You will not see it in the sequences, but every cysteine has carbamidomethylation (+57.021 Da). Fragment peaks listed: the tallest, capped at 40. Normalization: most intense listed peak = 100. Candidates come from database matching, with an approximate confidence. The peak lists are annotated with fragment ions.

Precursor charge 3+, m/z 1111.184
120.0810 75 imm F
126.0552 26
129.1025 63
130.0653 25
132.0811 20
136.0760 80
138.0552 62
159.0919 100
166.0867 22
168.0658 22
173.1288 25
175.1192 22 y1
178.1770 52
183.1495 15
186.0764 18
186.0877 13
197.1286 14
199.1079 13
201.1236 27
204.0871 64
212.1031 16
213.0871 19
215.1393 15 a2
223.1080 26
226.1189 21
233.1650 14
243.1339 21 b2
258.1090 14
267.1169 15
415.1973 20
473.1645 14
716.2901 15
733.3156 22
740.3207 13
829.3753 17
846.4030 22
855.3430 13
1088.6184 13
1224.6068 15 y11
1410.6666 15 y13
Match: IEELTCGGMVEQVQEAFGETMTSVVSLCAR
Match confidence: 0.60
Observed mass: 3330.530 Da

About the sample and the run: Protease used: trypsin. Instrument = Orbitrap Fusion Lumos; fragmentation = HCD.